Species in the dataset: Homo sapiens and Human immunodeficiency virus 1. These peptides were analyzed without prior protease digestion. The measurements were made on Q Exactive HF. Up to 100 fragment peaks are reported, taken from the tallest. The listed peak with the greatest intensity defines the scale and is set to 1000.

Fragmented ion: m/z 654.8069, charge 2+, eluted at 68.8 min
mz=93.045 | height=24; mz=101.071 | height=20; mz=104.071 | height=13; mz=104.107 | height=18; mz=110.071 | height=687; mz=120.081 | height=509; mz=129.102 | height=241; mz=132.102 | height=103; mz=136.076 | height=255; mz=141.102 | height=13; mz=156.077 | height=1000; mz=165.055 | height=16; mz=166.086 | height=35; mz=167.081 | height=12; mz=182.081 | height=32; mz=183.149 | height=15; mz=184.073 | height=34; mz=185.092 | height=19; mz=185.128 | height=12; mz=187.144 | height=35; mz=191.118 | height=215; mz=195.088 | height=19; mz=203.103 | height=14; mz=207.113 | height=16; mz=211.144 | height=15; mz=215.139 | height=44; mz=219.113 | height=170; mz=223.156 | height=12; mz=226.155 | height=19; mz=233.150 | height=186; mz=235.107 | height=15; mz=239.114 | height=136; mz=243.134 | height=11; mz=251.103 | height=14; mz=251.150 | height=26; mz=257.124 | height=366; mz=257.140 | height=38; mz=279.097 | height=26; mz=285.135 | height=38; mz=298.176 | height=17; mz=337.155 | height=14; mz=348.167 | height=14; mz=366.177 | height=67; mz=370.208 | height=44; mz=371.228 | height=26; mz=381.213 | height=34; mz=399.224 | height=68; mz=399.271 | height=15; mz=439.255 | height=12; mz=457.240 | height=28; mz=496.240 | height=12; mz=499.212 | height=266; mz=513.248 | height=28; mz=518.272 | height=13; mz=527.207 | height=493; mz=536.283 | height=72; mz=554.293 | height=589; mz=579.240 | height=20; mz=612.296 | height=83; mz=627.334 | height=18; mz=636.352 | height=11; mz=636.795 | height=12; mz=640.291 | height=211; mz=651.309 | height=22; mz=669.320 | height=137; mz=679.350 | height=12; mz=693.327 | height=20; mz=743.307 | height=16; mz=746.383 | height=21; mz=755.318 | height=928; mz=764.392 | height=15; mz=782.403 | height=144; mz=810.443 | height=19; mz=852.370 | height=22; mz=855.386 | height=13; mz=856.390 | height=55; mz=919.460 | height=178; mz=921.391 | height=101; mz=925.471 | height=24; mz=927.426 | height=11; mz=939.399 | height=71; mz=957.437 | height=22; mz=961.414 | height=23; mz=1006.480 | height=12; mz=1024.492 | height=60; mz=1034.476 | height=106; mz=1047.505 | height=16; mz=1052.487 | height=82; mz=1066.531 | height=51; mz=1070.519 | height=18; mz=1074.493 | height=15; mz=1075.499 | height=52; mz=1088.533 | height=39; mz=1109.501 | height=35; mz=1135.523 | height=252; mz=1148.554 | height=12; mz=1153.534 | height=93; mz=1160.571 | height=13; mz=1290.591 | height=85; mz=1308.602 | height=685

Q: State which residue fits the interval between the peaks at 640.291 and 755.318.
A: Measured gap 115.027 versus residue mass 115.027: a match to aspartate (D).

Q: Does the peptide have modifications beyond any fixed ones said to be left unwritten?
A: Yes. Modification entry: cyclisation to pyroglutamate on the N-terminus.

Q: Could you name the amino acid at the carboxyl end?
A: That is histidine (H).

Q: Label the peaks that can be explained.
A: y1 at 156.077 | b6 at 755.318 | imm. H at 110.071 | prec at 1308.602 | y5 at 554.293 | imm. F at 120.081 | b4 at 527.207 | y2 at 257.124 | a4 at 499.212 | b10-H2O at 1135.523 | b5 at 640.291 | y8 at 919.460 | y7 at 782.403 | y6 at 669.320 | y2-H2O at 239.114 | b9-H2O at 1034.476 | b8-H2O at 921.391 | b10 at 1153.534 | a5 at 612.296 | b9 at 1052.487 | y5-H2O at 536.283 | b8 at 939.399 | internal PSLT at 399.224 | internal HLD at 366.177 | a9 at 1024.492 | y9 at 1066.531 | y3 at 370.208 | internal LT at 215.139 | internal FH at 285.135 | internal FH-CO at 257.140 | internal LT-CO at 187.144 | internal FHLD at 513.248 | y4 at 457.240 | internal HL at 251.150 | b7 at 852.370 | y6-H2O at 651.309 | imm. Q at 101.071 | internal PS at 185.092 | internal PSL at 298.176 | y7-H2O at 764.392 | internal HL-CO at 223.156 | internal PS-H2O at 167.081

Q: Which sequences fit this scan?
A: (-17.03)-QMFHLDPSLTH (firm)

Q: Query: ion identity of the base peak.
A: That peak, m/z 156.077, is y1: the last residue (H), charge 1+.

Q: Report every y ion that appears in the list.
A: y1, y2, y3, y4, y5, y6, y7, y8 and y9.

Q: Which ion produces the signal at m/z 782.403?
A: At m/z 782.403 the ion is y7, which denotes the last 7 residues (LDPSLTH), charge 1+.